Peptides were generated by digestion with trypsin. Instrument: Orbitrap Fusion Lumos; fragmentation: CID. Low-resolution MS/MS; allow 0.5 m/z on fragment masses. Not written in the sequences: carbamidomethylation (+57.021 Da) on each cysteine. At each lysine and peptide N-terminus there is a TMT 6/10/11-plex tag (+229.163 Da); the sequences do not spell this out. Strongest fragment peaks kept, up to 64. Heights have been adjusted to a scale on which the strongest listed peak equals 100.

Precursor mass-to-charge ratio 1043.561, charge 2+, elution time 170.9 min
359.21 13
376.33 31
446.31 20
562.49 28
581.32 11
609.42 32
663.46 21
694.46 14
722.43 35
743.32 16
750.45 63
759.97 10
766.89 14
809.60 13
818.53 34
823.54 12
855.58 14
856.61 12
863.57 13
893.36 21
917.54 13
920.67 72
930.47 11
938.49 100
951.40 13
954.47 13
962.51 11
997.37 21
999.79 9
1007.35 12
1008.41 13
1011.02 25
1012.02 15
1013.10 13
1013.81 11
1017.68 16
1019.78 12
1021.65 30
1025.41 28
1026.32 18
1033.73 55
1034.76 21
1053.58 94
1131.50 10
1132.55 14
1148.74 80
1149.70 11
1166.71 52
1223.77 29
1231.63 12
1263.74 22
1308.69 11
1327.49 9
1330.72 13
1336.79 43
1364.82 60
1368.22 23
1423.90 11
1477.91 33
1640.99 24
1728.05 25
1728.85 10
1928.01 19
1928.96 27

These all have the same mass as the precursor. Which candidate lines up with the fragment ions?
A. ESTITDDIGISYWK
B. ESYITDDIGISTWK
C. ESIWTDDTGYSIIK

Choice B, ESYITDDIGISTWK. b and y ions matched in the spectrum: 7 for A, 24 for B and 6 for C.

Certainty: high
Ion assignments:
359.21 b1
376.33 y1
446.31 b2
562.49 y2
581.32 a3
609.42 b3
663.46 y3
694.46 a4
722.43 b4
750.45 y4
823.54 b5
855.58 y13-H2O++
863.57 y5
920.67 y6
938.49 b6
1033.73 y7
1053.58 b7
1148.74 y8
1149.70 y8 isotope
1166.71 b8
1223.77 b9
1263.74 y9
1336.79 b10
1364.82 y10
1423.90 b11
1477.91 y11
1640.99 y12
1728.05 y13
1728.85 y13 isotope